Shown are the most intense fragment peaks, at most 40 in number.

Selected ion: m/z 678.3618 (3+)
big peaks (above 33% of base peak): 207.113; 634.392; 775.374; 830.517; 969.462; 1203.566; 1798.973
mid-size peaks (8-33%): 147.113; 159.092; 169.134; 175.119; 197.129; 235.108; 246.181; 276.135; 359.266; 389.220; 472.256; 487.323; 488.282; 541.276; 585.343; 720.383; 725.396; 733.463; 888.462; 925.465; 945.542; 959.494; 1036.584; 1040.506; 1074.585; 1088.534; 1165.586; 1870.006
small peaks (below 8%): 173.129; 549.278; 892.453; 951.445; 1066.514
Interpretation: YASARPEIAEDPVFQLVK
P(correct): 99%
Competing matches: none
Modified residues: none
Formula: C93H145N23O28
Error: +0.3 ppm
Protein match: Citrate synthase (BJF96_g6289, A0A2J8DUW6)
Residues: 369-386
Organism: Verticillium dahliae
Termini: one end was not made by the enzyme
Annotated peaks: y1 at 147.113 | int. PV-CO at 169.134 | int. PV at 197.129 | a2 at 207.113 | b2 at 235.108 | y2 at 246.181 | int. FQ at 276.135 | y3 at 359.266 | int. FQL at 389.220 | int. PVFQ at 472.256 | y4 at 487.323 | b5 at 549.278 | int. PVFQL at 585.343 | y5 at 634.392 | y6 at 733.463 | b7 at 775.374 | y7 at 830.517 | b8 at 888.462 | y8 at 945.542 | b9 at 959.494 | y9 at 1074.585 | b10 at 1088.534 | b11 at 1203.566 | y16 at 1798.973 | y17 at 1870.006

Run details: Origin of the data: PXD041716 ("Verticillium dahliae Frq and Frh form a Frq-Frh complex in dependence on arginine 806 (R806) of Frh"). The sample comes from Verticillium dahliae JR2. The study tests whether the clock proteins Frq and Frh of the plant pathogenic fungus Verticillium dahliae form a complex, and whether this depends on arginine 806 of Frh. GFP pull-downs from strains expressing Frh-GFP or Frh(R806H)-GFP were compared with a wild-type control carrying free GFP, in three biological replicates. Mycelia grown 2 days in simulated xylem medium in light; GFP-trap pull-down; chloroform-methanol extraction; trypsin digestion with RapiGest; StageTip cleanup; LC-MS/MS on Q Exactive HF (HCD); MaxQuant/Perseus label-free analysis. Protein digestion was performed with trypsin. The data come from Q Exactive HF. Charge deconvolution was applied to those fragments whose charge was readable.